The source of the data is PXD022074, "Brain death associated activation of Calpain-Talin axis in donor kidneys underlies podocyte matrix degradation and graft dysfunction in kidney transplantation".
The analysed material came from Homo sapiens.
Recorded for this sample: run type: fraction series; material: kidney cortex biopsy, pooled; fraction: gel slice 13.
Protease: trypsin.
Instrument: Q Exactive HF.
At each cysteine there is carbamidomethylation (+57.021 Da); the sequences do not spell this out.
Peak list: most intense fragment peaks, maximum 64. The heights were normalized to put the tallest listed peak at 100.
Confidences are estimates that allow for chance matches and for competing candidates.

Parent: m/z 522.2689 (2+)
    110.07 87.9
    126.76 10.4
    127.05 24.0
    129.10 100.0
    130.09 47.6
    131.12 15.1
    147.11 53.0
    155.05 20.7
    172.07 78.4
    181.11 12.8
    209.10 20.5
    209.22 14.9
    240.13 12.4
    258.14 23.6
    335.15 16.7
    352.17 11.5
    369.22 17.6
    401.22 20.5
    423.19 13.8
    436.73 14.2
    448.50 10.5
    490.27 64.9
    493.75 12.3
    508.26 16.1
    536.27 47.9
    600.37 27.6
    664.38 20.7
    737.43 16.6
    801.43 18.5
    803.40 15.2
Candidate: GNAHKIM[Oxidation]EK [very high, 99%]
Modified residues: oxidation on M7 | Protein match: Succinyl-CoA:3-ketoacid coenzyme A transferase 1, mitochondrial (OXCT1, P55809) | Location: 447-455 | Taxon: Homo sapiens | Residues the ladder does not order: M7-E8
Matched peaks: 129.10 y1-H2O+; 110.07 immonium H; 172.07 b2+; 490.27 parent-CH4SO++; 147.11 y1+; 536.27 y4+; 130.09 y1-NH3+; 600.37 y5-CH4SO+; 258.14 y2-H2O+; 155.05 b2-NH3+; 664.38 y5+; 401.22 y6++; 209.10 int AH; 801.43 y6+; 369.22 y6-CH4SO++; 737.43 y6-CH4SO+; 508.26 b5+; 436.73 y7++; 423.19 y3+; 181.11 int AH-CO; 493.75 y8++